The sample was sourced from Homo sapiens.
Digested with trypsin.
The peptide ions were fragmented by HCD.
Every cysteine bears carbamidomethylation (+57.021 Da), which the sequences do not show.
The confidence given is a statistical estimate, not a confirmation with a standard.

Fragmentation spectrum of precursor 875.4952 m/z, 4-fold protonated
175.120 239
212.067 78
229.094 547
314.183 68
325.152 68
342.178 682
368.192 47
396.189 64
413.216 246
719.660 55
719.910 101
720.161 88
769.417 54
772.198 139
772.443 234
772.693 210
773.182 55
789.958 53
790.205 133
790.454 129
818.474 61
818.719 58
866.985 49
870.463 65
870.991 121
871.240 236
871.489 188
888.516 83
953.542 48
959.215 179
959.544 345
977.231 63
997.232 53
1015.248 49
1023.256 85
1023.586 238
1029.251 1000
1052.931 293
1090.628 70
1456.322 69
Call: NNLAPLPDQKFLSGEPLRTNRVLPAIPSQRR at M+1, 60%
Neutral mass: 3497.952 Da (M+1 peak)
What each peak is: y27³⁺ 1029.25; b3 342.18; b2 229.09; y25³⁺ M+1 959.54; y28³⁺ 1052.93; b4 413.22; y1 175.12; precursor-NH3⁴⁺ M+1 871.24; precursor-NH3⁴⁺ M+2 871.49; y25³⁺ 959.22; precursor-NH3⁴⁺ 870.99; y23³⁺ 888.52; b2-NH3 212.07; y29³⁺ 1090.63; a3 314.18; b3-NH3 325.15; b4-NH3 396.19